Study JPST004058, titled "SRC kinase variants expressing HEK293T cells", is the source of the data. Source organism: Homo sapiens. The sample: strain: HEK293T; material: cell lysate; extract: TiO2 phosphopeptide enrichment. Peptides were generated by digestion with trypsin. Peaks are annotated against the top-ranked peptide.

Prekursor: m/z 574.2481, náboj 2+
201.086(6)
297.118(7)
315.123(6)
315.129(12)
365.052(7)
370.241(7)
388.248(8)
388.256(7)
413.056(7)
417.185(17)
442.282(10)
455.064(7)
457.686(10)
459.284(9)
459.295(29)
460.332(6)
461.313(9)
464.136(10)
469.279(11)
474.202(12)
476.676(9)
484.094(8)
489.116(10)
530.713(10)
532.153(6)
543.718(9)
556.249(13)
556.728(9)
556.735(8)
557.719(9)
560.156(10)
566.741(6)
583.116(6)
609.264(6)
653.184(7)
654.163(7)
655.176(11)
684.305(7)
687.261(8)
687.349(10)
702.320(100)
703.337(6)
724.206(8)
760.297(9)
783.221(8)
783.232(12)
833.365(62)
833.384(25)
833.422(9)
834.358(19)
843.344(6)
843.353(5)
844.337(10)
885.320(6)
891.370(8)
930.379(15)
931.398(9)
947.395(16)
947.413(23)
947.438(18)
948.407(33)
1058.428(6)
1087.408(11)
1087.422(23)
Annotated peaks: 388.256 -> y3 | 459.295 -> y4 | 702.320 -> y5 | 833.365 -> y6 | 417.185 -> y6^2 | 947.413 -> y7 | 474.202 -> y7^2 | 201.086 -> b2 | 315.129 -> b3 | 930.379 -> y7-NH3 | 1058.428 -> y8-H2O | 297.118 -> b3-H2O | 489.116 -> NMY[Phospho] internal | 560.156 -> NMY[Phospho]A internal
Possible identities:
#1 AENMY[Phospho]AQIK [very strong, 99%]
Modified residues: phosphorylation on Y5
Theoretical neutral mass: 1146.4781 Da
Precursor mass error: +3.1 ppm
Share of listed intensity explained: 39%
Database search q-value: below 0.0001
Organism: Homo sapiens